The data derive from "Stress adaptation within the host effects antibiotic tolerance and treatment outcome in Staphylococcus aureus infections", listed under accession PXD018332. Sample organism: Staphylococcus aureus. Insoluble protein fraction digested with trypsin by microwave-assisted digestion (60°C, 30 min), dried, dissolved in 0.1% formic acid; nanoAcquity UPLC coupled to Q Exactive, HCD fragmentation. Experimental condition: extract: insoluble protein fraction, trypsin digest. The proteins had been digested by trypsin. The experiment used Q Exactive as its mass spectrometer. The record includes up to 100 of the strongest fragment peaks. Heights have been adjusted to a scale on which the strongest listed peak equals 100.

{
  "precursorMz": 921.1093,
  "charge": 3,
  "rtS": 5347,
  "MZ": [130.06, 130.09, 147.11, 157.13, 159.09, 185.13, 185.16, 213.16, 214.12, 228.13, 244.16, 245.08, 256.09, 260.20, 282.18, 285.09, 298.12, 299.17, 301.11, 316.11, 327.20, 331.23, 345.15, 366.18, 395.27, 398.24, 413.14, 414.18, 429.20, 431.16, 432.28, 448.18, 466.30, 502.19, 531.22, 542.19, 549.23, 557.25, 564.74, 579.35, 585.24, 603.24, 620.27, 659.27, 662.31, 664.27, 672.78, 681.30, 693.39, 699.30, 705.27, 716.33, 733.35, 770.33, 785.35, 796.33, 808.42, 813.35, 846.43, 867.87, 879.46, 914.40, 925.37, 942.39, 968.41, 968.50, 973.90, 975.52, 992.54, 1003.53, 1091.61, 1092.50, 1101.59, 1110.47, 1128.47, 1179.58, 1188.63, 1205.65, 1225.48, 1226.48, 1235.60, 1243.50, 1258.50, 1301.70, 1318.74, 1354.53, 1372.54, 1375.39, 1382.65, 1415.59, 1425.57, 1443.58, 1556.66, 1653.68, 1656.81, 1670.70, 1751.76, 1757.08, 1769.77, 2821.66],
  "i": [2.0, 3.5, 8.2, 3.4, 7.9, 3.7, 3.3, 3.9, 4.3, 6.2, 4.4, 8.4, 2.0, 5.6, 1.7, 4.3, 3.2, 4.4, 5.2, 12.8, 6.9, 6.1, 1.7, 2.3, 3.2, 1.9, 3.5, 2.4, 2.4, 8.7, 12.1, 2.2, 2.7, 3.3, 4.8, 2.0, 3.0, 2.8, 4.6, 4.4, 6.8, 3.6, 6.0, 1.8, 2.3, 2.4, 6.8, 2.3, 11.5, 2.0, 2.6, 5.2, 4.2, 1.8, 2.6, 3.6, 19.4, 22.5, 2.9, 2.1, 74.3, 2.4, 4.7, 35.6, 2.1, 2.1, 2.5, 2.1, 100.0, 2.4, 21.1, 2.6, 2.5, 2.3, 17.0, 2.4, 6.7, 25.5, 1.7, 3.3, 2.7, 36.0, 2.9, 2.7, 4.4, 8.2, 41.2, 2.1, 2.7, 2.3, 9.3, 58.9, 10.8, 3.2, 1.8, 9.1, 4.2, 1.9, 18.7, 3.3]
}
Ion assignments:
147.11,y1 +K
260.20,y2 +I
331.23,y3 +A
432.28,y4 +T
579.35,y5 +F
693.39,y6 +N
808.42,y7 +D
879.46,y8 +A
992.54,y9 +I
1091.61,y10 +V
1205.65,y11 +N
1318.74,y12 +L
301.11,b3 +NGE
448.18,b4 +F
585.24,b5 +H
813.35,b7 +EV
942.39,b8 +E
1128.47,b9 +W
564.74,b9^2
1243.50,b10 +D
1372.54,b11 +E
1443.58,b12 +A
1556.66,b13 +L
1670.70,b14 +N
1769.77,b15 +V
130.09,y1-NH3
1188.63,y11-NH3
1301.70,y12-NH3
431.16,b4-NH3
796.33,b7-NH3
925.37,b8-NH3
1110.47,b9-H2O
1354.53,b11-H2O
1425.57,b12-H2O
1653.68,b14-NH3
1751.76,b15-H2O
557.25,a5
785.35,a7
914.40,a8
1415.59,a12
157.13,int(AL-CO)
185.13,int(AL)
185.16,int(VI-CO)
213.16,int(VI)
214.12,int(NV)
228.13,int(LN)
245.08,int(DE)
299.17,int(ALN)
316.11,int(DEA)
327.20,int(LNV)
366.18,int(HEV)
398.24,int(ALNV)
414.18,int(EFH)
429.20,int(DEAL)
502.19,int(WDEA)
159.09,imm. W
Call: NGEFHEVEWDEALNVIADNFTAIK
Match probability: 0.99
Modifications: none; Chemical formula: C124H181N31O41; Mass error: +1.1 ppm; Backbone bonds with an ion: 20 of 23; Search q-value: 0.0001; Observed mass: 2760.306 Da